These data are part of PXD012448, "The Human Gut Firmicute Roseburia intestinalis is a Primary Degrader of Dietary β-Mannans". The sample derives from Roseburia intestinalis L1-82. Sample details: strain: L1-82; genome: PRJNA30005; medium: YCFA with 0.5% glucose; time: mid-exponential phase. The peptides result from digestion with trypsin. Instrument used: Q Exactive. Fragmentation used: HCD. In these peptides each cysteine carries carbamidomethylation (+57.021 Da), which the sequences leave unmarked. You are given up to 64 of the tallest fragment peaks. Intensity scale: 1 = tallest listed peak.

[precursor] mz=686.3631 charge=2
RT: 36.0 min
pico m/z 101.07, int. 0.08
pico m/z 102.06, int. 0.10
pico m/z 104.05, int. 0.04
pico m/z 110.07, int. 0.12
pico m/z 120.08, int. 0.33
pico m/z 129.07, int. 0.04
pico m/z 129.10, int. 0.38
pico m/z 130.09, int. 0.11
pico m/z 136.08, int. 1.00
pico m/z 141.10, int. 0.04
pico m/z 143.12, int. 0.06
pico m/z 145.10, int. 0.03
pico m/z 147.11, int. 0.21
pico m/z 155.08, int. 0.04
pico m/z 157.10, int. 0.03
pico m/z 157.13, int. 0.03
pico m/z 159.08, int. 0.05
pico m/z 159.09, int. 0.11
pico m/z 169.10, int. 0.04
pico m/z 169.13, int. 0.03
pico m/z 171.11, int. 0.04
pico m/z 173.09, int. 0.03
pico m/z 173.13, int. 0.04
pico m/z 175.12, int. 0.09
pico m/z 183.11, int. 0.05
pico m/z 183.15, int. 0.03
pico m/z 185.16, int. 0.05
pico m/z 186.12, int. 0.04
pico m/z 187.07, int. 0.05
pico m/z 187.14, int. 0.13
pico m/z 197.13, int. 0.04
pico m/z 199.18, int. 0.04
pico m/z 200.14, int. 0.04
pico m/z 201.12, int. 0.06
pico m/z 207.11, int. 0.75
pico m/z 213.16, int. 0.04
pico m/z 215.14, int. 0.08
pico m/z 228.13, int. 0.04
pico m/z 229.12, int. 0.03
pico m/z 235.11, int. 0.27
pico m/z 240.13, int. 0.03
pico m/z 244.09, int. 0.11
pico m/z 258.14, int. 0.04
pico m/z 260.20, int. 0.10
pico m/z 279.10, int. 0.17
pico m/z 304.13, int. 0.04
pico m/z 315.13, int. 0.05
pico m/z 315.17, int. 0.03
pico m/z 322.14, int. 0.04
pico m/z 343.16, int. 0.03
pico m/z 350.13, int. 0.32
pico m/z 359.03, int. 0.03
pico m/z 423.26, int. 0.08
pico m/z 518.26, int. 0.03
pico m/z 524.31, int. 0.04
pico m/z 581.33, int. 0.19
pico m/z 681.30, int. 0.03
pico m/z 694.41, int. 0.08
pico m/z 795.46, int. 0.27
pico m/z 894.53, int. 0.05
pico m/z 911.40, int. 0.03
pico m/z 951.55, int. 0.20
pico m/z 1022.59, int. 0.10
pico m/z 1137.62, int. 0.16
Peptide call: AYDAGVTIGTYLK
Probability correct: 0.99
Alternatives: none found
Modifications: none
Chemical formula: C63H98N14O20
Monoisotopic mass: 1370.7082 Da
Mass error: +2.5 ppm
Intensity explained: 78%
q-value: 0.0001
Protein match: beta-N-acetylhexosaminidase (nagZ, C7G6M3)
Protein positions: 206-218
Precursor neutral mass: 1370.712 Da
Residues the ladder does not order: A1-Y2
Fragment annotation:
pico m/z 101.07, int. 0.08 = internal-AG-CO
pico m/z 102.06, int. 0.10 = none
pico m/z 104.05, int. 0.04 = none
pico m/z 110.07, int. 0.12 = none
pico m/z 120.08, int. 0.33 = none
pico m/z 129.07, int. 0.04 = internal-AG
pico m/z 129.10, int. 0.38 = y1-H2O
pico m/z 130.09, int. 0.11 = y1-NH3
pico m/z 136.08, int. 1.00 = Imm-Y
pico m/z 141.10, int. 0.04 = none
pico m/z 143.12, int. 0.06 = internal-IG-CO
pico m/z 145.10, int. 0.03 = none
pico m/z 147.11, int. 0.21 = y1
pico m/z 155.08, int. 0.04 = none
pico m/z 157.10, int. 0.03 = internal-GV
pico m/z 157.13, int. 0.03 = none
pico m/z 159.08, int. 0.05 = internal-GT
pico m/z 159.09, int. 0.11 = none
pico m/z 169.10, int. 0.04 = none
pico m/z 169.13, int. 0.03 = none
pico m/z 171.11, int. 0.04 = internal-IG
pico m/z 173.09, int. 0.03 = none
pico m/z 173.13, int. 0.04 = internal-VT-CO
pico m/z 175.12, int. 0.09 = none
pico m/z 183.11, int. 0.05 = internal-VT-H2O
pico m/z 183.15, int. 0.03 = none
pico m/z 185.16, int. 0.05 = none
pico m/z 186.12, int. 0.04 = none
pico m/z 187.07, int. 0.05 = internal-DA
pico m/z 187.14, int. 0.13 = internal-TI-CO
pico m/z 197.13, int. 0.04 = internal-TI-H2O
pico m/z 199.18, int. 0.04 = none
pico m/z 200.14, int. 0.04 = none
pico m/z 201.12, int. 0.06 = internal-VT
pico m/z 207.11, int. 0.75 = a2
pico m/z 213.16, int. 0.04 = none
pico m/z 215.14, int. 0.08 = internal-TI
pico m/z 228.13, int. 0.04 = internal-AGV
pico m/z 229.12, int. 0.03 = none
pico m/z 235.11, int. 0.27 = b2
pico m/z 240.13, int. 0.03 = internal-GVT-H2O
pico m/z 244.09, int. 0.11 = internal-DAG
pico m/z 258.14, int. 0.04 = internal-GVT
pico m/z 260.20, int. 0.10 = y2
pico m/z 279.10, int. 0.17 = internal-YD
pico m/z 304.13, int. 0.04 = none
pico m/z 315.13, int. 0.05 = none
pico m/z 315.17, int. 0.03 = none
pico m/z 322.14, int. 0.04 = a3
pico m/z 343.16, int. 0.03 = internal-DAGV
pico m/z 350.13, int. 0.32 = b3
pico m/z 359.03, int. 0.03 = none
pico m/z 423.26, int. 0.08 = y3
pico m/z 518.26, int. 0.03 = none
pico m/z 524.31, int. 0.04 = y4
pico m/z 581.33, int. 0.19 = y5
pico m/z 681.30, int. 0.03 = none
pico m/z 694.41, int. 0.08 = y6
pico m/z 795.46, int. 0.27 = y7
pico m/z 894.53, int. 0.05 = y8
pico m/z 911.40, int. 0.03 = none
pico m/z 951.55, int. 0.20 = y9
pico m/z 1022.59, int. 0.10 = y10
pico m/z 1137.62, int. 0.16 = y11